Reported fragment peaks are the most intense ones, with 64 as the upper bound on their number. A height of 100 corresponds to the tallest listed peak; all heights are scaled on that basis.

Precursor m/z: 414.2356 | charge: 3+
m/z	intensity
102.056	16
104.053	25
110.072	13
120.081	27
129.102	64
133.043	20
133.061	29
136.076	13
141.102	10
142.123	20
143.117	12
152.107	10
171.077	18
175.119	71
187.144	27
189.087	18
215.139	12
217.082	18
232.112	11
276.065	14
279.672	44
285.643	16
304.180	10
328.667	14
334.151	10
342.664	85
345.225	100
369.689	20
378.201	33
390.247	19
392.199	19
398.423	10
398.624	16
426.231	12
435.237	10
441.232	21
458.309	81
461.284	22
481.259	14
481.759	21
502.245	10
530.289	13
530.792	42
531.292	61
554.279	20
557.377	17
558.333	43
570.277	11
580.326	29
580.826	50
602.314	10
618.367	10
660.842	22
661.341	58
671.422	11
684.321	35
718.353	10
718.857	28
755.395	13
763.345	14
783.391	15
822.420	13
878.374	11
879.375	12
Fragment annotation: 345.225 y3 | 342.664 b5²⁺ | 458.309 y4 | 175.119 y1 | 684.321 b5 | 120.081 Imm-F | 441.232 b3 | 392.199 b6²⁺ | 557.377 y5 | 285.643 b4²⁺ | 102.056 Imm-E | 783.391 b6 | 755.395 a6 | 110.072 Imm-H | 570.277 b4 | 671.422 y6 | 334.151 b5-NH3²⁺ | 304.180 b2
Matches:
- FRHENVIGIR - very high, 99%
Modifications: none | Theoretical neutral mass: 1239.6836 Da | Precursor mass error: +1.1 ppm | Cleavages seen: 7 of 9 | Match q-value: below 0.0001 | Source protein: Mitogen-activated protein kinase 3 (Mapk3, Q63844) | Position in protein: 96-105 | Measured neutral mass: 1239.685 Da | Order not shown by the fragments: F1-R2, G8-I9

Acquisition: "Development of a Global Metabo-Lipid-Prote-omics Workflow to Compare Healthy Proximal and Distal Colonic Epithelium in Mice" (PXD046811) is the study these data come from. The biological source of the sample is Mus musculus. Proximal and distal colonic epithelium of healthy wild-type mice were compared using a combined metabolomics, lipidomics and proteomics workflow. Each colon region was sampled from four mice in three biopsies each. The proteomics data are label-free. Recorded for this sample: genotype: wild type; health: healthy. Proteolytic enzyme: trypsin. The fragmentation method was HCD, and the measurements were made on Q Exactive HF-X.